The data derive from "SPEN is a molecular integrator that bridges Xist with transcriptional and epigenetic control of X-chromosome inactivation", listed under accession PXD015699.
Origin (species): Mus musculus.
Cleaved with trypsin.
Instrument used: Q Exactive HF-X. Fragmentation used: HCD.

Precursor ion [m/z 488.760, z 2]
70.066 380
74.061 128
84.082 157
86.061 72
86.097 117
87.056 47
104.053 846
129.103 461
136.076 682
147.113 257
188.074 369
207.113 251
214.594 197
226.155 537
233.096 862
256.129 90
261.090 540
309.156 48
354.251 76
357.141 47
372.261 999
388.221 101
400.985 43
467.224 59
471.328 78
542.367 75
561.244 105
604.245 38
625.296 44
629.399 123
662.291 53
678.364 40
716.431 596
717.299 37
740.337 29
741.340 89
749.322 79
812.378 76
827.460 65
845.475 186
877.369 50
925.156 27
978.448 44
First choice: MESSAVPKK, 99%
Modified residues: none
Formula: C41H73N11O14S
Matched intensity: 68%
Cleavages seen: 7 of 8
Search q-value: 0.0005
Protein match: Splicing factor 3B subunit 2 (Sf3b2, Q3UJB0)
Location: 396-404
Species: Mus musculus
Observed mass: 975.505 Da
Assignments: 70.066 Imm-P | 84.082 Imm-K-NH3 | 104.053 Imm-M | 129.103 y1-H2O | 147.113 y1 | 226.155 int(PK) | 233.096 a2 | 261.090 b2 | 354.251 y3-H2O | 372.261 y3 | 471.328 y4 | 542.367 y5 | 629.399 y6 | 716.431 y7 | 827.460 y8-H2O | 845.475 y8
Probable second peptide in the scan: GTPASATGASTSSHCK, charge 3, m/z 488.22; its peaks: 256.129 b3 | 561.244 y5 | 662.291 y6 | 749.322 y7